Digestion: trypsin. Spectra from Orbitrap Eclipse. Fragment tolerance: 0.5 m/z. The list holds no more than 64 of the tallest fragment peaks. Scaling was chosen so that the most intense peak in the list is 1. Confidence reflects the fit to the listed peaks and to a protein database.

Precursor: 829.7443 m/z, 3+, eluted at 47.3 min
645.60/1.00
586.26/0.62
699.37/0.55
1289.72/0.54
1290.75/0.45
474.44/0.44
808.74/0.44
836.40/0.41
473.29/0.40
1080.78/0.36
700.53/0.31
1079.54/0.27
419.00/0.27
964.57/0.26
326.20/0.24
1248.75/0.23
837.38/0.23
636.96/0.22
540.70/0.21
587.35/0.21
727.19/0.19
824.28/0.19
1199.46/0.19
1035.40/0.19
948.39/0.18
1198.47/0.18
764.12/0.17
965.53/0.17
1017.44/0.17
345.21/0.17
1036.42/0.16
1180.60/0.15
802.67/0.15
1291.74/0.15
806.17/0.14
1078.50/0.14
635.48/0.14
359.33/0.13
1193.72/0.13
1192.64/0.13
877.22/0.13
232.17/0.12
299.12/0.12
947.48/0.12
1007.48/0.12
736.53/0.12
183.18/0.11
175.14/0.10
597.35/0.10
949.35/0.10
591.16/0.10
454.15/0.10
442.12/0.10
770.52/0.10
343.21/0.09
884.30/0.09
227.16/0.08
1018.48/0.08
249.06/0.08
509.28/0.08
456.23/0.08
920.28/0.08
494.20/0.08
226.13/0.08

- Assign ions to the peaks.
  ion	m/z
y1	175.14
y2	232.17
y3	345.21
y4	473.29
y5	586.26
y6	699.37
y7	836.40
y8	964.57
y9	1079.54
y10	1192.64
y11	1289.72
y11^2	645.60
y12^2	727.19
y13^2	770.52
y14^2	806.17
b6	764.12
b7	877.22
b8	948.39
b9	1035.40
b10	1198.47
y4-17	456.23
y8-17	947.48
b2-18	226.13
b2-17	227.16
b9-18	1017.44
b9-18^2	509.28
a8	920.28
y5 M+1	587.35
y6 M+1	700.53
y7 M+1	837.38
b8 M+1	949.35
y8 M+1	965.53
b9-18 M+1	1018.48
y11 M+1	1290.75

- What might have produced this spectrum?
  #1 KDDM[+15.9949]EELASYPLDQHLIQLGR (firm)

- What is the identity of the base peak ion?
  The peak at m/z 645.60 is assigned to y11^2, which represents the last 11 residues (PLDQHLIQLGR), charge 2+.

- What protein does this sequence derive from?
  Collagen alpha-5(VI) chain (COL6A5, A8TX70), residues 2121 to 2141.

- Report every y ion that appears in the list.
  y1, y2, y3, y4, y5, y6, y7, y8, y9, y10, y11, y12, y13 and y14.